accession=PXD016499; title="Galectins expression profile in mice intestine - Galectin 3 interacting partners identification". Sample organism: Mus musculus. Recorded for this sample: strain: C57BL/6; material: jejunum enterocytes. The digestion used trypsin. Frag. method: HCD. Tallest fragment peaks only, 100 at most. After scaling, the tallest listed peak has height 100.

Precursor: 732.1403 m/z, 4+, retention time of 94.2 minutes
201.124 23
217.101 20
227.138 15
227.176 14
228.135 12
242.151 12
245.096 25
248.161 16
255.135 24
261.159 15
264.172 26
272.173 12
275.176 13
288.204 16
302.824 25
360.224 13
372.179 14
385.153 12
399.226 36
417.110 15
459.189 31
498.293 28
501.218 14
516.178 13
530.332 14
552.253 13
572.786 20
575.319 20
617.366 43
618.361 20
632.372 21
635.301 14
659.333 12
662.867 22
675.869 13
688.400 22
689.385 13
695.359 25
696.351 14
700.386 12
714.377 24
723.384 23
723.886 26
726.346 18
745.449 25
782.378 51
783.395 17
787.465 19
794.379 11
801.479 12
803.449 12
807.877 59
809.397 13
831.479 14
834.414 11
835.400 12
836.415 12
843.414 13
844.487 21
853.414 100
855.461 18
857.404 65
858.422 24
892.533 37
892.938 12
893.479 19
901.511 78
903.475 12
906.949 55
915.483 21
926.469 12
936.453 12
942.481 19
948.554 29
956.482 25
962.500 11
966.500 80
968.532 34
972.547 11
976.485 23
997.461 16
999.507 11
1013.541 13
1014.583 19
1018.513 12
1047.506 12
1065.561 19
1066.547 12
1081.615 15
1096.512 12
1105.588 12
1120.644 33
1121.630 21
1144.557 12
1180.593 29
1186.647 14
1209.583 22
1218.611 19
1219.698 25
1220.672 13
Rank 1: [Acetyl]-TDLEKPSITGHMFDVVVIGGGISGLAAAK [confident]
Modifications: acetylation on the N-terminus
Elemental formula: C130H213N33O41S
Theoretical neutral mass: 2924.5317 Da
Error: +0.1 ppm
Matched intensity: 26%
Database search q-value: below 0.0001
Species: Mus musculus
Measured neutral mass: 2924.532 Da
Peaks accounted for: 360.22 = y4 | 530.33 = y6 | 617.37 = y7 | 787.47 = y9 | 844.49 = y10 | 901.51 = y11 | 1014.58 = y12 | 372.18 = b3 | 501.22 = b4 | 926.47 = b8 | 807.88 = b14^2+ | 857.40 = b15^2+ | 906.95 = b16^2+ | 956.48 = b17^2+ | 903.48 = b27^3+ | 201.12 = y2-17 | 1066.55 = b10-18 | 1218.61 = b24-17^2+ | 228.14 = internal-IGG | 242.15 = internal-GLA | 399.23 = internal-PSIT